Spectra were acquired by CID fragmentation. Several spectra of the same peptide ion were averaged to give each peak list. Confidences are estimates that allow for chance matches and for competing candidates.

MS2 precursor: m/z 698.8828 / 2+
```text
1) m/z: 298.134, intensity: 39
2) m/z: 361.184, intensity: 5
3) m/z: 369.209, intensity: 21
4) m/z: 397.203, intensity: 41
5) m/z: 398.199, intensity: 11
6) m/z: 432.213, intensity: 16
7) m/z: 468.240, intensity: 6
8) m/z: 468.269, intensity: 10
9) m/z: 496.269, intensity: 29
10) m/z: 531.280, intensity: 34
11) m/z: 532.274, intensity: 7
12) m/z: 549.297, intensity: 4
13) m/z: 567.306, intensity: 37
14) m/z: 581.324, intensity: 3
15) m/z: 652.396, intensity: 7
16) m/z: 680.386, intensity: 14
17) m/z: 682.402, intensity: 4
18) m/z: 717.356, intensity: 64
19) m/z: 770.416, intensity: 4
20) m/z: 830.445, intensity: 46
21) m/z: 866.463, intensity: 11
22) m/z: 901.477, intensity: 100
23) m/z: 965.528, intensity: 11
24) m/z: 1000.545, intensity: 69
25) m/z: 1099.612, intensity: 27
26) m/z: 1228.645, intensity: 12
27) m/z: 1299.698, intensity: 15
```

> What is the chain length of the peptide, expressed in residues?
A total of 13 residues.

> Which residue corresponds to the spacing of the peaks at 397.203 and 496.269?
That is a gap of 99.066, so it matches valine (V) (residue mass 99.068).

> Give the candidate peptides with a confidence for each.
PAEVVALWVAEGR - 0.99

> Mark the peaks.
432.213 [y4]; 531.280 [y5]; 717.356 [y6]; 830.445 [y7]; 901.477 [y8]; 1000.545 [y9]; 1099.612 [y10]; 1228.645 [y11]; 1299.698 [y12]; 298.134 [b3]; 397.203 [b4]; 496.269 [b5]; 567.306 [b6]; 680.386 [b7]; 866.463 [b8]; 965.528 [b9]; 549.297 [b6-H2O]; 369.209 [a4]; 468.269 [a5]; 652.396 [a7]; 398.199 [b4 13C]; 532.274 [y5 13C]

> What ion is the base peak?
What appears at m/z 901.477 is y8, namely the last 8 residues (ALWVAEGR), charge 1+.

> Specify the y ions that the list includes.
y4, y5, y6, y7, y8, y9, y10, y11 and y12.